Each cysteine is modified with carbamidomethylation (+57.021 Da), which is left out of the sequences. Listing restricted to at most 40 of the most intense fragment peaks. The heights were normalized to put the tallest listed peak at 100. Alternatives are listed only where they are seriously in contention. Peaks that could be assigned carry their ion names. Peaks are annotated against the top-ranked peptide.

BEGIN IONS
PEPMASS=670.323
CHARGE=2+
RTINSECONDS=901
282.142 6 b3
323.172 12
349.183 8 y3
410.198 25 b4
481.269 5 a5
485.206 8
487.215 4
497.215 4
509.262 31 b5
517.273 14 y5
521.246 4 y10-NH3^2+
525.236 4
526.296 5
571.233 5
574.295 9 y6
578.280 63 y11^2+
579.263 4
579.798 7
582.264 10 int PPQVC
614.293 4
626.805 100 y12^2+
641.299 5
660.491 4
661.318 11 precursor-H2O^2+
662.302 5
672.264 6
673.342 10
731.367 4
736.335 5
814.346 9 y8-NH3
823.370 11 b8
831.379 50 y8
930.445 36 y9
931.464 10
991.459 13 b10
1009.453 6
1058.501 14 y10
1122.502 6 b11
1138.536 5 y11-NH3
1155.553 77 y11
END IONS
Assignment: SPPQVCPGPAMAK
Confidence in the match: firm, 99%
Not ruled out: -
PTMs: only the fixed ones; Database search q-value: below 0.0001; Observed mass: 1338.631 Da; Residues whose order the peaks leave open: C6-P7, P9-A10, A12-K13

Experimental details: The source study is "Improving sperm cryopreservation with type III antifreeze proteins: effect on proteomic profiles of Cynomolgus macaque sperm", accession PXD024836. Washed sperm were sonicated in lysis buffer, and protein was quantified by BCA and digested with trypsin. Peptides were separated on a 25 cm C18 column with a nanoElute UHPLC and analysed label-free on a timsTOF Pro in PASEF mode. The sample: organism: Macaca fascicularis; material: sperm. Digested with trypsin. Instrument = timsTOF Pro.